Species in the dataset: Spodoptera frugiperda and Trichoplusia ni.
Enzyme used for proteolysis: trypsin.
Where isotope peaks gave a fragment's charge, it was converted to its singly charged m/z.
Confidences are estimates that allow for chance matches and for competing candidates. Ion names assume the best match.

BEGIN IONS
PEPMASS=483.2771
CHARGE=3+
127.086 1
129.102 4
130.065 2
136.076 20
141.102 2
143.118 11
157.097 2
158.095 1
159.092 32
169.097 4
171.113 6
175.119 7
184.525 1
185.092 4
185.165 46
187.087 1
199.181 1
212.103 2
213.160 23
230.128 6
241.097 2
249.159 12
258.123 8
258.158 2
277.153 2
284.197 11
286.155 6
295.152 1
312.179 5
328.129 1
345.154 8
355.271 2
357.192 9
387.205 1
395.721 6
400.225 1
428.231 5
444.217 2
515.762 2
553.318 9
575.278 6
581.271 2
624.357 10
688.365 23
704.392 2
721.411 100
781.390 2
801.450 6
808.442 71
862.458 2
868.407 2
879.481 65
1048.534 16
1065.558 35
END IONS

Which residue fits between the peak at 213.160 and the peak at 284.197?
That is a gap of 71.037, so it matches alanine (A) (residue mass 71.037).

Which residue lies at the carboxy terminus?
Arginine, symbol R.

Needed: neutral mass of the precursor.
(m/z − 1.00728) × 3 = 1446.809 Da.

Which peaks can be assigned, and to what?
141.10	int(PA-CO)
143.12	int(VA-CO)
157.10	int(SP-CO)
158.10	y1-NH3
159.09	imm. W
169.10	int(PA)
171.11	int(VA)
175.12	y1
185.09	int(SP)
185.17	a2
213.16	b2
230.13	int(WA-CO)
258.12	int(WA)
258.16	int(VW-CO)
284.20	b3
286.16	int(VW)
295.15	y2-NH3
312.18	y2
345.15	int(WAS)
357.19	int(AVW)
395.72	y7-H2O++
428.23	int(AVWA)
553.32	y4
624.36	y5
721.41	y6
808.44	y7
862.46	y8-NH3
879.48	y8
1048.53	y9-NH3
1065.56	y9

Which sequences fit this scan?
LVAVWASPALQHR (very high, 99%)